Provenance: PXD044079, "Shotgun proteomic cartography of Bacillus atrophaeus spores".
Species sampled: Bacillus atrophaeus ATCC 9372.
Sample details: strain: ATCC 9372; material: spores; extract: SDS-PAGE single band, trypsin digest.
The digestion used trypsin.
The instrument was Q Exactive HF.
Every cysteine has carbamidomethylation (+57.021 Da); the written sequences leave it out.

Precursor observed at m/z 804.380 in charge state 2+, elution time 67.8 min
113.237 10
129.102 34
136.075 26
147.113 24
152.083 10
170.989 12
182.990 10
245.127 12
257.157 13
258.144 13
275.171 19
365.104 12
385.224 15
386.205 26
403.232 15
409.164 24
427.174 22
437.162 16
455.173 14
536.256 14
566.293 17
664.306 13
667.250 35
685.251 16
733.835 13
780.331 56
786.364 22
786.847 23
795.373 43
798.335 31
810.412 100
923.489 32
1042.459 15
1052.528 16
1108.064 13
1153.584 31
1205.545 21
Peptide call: EMGHTELPFYQQK (confident)
Modifications: none; Molecular formula: C72H106N18O22S; Calculated monoisotopic mass: 1606.7450 Da; Share of listed intensity explained: 77%; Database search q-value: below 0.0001; Protein: DinB family protein (BATR1942_03850, A0ABN3Z924); Residues: 141-153; Taxon: Bacillus atrophaeus; Residues whose order the peaks leave open: E1-H4, P8-F9
Fragment matches:
y1 147.113
y2 275.171
y3 403.232
y4 566.293
y6 810.412
y7 923.489
y8 1052.528
y9 1153.584
b4 455.173
b6 685.251
b7 798.335
b9 1042.459
b10 1205.545
y1-H2O 129.102
y2-NH3 258.144
y3-NH3 386.205
b4-H2O 437.162
b6-H2O 667.250
b7-H2O 780.331
a4 427.174
precursor-H2O(2+) 795.373
PF internal 245.127
PFYQQ internal 664.306
imm. Y 136.075